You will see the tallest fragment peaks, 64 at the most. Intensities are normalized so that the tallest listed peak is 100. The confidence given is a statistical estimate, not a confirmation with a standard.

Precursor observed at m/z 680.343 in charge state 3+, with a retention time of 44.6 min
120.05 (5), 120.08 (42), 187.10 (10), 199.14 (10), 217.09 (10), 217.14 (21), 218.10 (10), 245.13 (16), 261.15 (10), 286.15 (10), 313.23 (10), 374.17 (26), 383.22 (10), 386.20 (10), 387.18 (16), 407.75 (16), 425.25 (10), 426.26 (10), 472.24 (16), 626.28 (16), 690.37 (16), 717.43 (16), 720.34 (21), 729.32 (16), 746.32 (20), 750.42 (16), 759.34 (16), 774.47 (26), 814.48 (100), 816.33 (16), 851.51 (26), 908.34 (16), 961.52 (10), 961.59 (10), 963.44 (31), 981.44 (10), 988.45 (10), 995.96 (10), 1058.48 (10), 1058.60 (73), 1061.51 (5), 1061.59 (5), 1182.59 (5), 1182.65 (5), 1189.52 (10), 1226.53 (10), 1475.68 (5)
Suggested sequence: EFQVNESFPFPIALSWK
ID confidence: 0.60
Other possibilities: something else 0.40
Observed mass: 2038.007 Da
Identified fragments:
* 120.08 = F immonium
* 407.75 = y7 2+
* 717.43 = y6
* 729.32 = b6-H2O
* 814.48 = y7
* 963.44 = b8-H2O
* 981.44 = b8
* 1058.60 = y9

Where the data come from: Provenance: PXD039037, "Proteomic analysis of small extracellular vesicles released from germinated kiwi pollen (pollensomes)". Sample species: Actinidia chinensis. Sample details: material: extracellular vesicles from pollen; treatment: germinated pollen; medium: germination medium (10% sucrose, boric acid, calcium nitrate). Enzymatic digestion was performed using trypsin. Instrument for these spectra: TripleTOF 6600.